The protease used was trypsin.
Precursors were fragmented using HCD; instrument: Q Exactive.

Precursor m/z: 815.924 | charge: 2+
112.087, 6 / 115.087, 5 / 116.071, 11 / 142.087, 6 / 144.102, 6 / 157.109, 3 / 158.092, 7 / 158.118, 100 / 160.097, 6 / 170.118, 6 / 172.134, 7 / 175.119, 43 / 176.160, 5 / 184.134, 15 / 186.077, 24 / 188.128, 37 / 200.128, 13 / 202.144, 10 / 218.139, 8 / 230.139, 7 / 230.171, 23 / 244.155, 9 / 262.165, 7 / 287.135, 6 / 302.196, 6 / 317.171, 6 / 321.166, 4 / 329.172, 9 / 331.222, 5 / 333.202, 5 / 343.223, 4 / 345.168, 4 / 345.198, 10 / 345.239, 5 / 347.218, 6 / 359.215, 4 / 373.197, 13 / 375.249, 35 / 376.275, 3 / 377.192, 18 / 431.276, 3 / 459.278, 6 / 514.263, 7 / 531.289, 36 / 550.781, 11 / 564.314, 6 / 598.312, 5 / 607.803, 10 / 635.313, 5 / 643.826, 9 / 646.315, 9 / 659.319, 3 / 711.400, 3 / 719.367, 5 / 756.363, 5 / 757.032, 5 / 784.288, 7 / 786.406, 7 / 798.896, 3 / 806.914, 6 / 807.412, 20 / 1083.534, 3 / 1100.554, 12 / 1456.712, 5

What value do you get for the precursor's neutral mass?
1629.833 Da, calculated as (m/z − 1.00728) × 2.

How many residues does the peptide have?
The peptide has 11 residues.

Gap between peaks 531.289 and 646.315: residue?
A residue mass of 115.027, that of aspartate (D), matches the observed gap of 115.026.

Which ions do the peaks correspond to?
175.119 (y1), 531.289 (y4), 646.315 (y5), 643.826 (y10 2+), 345.198 (b1), 1100.554 (b7), 550.781 (b7 2+), 607.803 (b8 2+), 1456.712 (b10), 157.109 (y1-H2O), 158.092 (y1-NH3), 287.135 (y2-NH3), 514.263 (y4-NH3), 635.313 (y10-NH3 2+), 598.312 (b3-NH3), 711.400 (b4-NH3), 1083.534 (b7-NH3), 806.914 (p-H2O 2+), 807.412 (p-NH3 2+), 112.087 (imm R-NH3), 230.171 (whole tag)

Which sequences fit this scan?
(tmt)-DRNLQEDNLER
P(correct): 98%